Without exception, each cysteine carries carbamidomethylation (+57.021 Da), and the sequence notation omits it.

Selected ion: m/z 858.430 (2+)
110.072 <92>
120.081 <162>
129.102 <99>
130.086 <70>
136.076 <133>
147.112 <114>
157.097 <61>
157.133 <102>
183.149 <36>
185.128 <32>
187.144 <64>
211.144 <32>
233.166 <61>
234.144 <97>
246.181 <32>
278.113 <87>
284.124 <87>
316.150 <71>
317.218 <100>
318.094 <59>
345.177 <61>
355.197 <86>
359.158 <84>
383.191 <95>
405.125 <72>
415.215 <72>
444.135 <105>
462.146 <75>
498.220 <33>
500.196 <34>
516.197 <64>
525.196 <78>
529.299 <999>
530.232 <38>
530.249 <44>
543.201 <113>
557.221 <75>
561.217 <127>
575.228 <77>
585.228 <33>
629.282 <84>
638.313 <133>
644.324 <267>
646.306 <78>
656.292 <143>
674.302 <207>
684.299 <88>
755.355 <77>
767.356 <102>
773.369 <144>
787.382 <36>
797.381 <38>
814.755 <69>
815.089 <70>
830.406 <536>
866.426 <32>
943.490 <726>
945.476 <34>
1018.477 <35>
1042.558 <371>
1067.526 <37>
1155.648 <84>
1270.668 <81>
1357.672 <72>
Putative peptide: VGSDSDLVIWDPDAVK (near certain)
Modified residues: none
Formula: C76H118N18O27
Calculated monoisotopic mass: 1714.8414 Da
Intensity explained: 66%
Bonds covered: 12 of 15
Protein match: Dihydropyrimidinase-related protein 3 (DPYSL3, Q14195)
Neutral mass: 1714.845 Da
Identified fragments: 147.112 y1 | 246.181 y2 | 317.218 y3 | 529.299 y5 | 644.324 y6 | 830.406 y7 | 943.490 y8 | 1042.558 y9 | 1155.648 y10 | 1270.668 y11 | 157.097 b2 | 359.158 b4 | 561.217 b6 | 674.302 b7 | 773.369 b8 | 130.086 y1-NH3 | 415.215 y4-NH3 | 543.201 b6-H2O | 656.292 b7-H2O | 755.355 b8-H2O | 129.102 a2 | 646.306 a7 | 284.124 internal PDA | 316.150 internal SDL | 318.094 internal DSD | 383.191 internal PDAV | 405.125 internal SDSD

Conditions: Sample species: Homo sapiens. The fragmentation method was HCD.